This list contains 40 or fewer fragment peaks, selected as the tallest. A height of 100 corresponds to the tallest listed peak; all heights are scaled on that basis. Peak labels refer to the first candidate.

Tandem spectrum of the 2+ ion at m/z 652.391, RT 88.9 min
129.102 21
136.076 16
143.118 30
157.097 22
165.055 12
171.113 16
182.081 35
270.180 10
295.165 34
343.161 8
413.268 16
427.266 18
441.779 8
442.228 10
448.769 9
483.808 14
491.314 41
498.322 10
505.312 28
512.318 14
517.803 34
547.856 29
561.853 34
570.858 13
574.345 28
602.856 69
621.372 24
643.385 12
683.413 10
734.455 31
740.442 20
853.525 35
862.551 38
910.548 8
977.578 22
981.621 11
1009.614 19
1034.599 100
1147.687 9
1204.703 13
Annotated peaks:
* 129.102 = a2
* 136.076 = imm(Y)
* 143.118 = internal GI-CO
* 157.097 = b2
* 171.113 = internal GI
* 182.081 = y1
* 270.180 = b3
* 295.165 = y2
* 343.161 = internal GIGD
* 442.228 = b5
* 448.769 = b9²⁺
* 505.312 = b10²⁺
* 517.803 = y9²⁺
* 561.853 = b11²⁺
* 574.345 = y10²⁺
* 602.856 = y11²⁺
* 621.372 = y5
* 643.385 = prec-H2O²⁺
* 683.413 = b7
* 734.455 = y6
* 862.551 = y7
* 977.578 = y8
* 981.621 = a10
* 1009.614 = b10
* 1034.599 = y9
* 1147.687 = y10
* 1204.703 = y11
Assignment: VGIGDKIRGILY (prob. 0.99)
Elemental formula: C60H102N16O16 | Monoisotopic mass: 1302.7660 Da | Bonds covered: 10 of 11 | Taxon: Homo sapiens | Order not fixed by the main ion series: R8-G9

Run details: The sample under study is from Homo sapiens. Conditions of this sample: material: prefrontal cortex, sarkosyl-insoluble filament extract; clinical group: FTLD-TDP type C; extract: sarkosyl-insoluble, chymotrypsin digest; fraction: 3. Proteins were subjected to digestion with chymotrypsin. Mass spectrometer Q Exactive Plus, fragmentation HCD.